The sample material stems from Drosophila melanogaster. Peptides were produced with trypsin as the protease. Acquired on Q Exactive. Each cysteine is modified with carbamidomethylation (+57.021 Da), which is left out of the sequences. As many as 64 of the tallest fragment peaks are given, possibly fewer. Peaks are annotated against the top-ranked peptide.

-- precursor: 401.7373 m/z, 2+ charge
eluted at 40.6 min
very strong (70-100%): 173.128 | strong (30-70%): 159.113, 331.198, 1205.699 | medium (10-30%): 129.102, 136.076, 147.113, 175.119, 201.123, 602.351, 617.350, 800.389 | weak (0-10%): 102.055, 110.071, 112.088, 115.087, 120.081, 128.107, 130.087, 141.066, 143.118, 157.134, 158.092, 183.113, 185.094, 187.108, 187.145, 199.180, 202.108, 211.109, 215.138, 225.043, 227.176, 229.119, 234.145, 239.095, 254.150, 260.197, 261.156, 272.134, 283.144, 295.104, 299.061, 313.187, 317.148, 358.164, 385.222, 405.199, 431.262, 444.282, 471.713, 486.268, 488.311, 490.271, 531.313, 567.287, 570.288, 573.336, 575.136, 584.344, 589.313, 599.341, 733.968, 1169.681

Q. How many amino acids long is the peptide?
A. Peptide length = 8 residues.

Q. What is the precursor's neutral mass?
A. (m/z − 1.00728) × 2 = 801.460 Da.

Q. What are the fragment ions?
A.
mz,ion
147.113,y(1) +K
234.145,y(2) +S
331.198,y(3) +P
444.282,y(4) +L
531.313,y(5) +S
602.351,y(6) +A
201.123,b(2) +SL
129.102,y(1)-18
130.087,y(1)-17
313.187,y(3)-18
584.344,y(6)-18
183.113,b(2)-18
254.150,b(3)-18
173.128,a(2)
185.094,internal PS

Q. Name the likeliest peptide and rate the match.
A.
- SLASLPSK: 99%

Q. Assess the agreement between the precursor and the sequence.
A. The calculated m/z comes out at 401.7371, for an error of +0.5 ppm.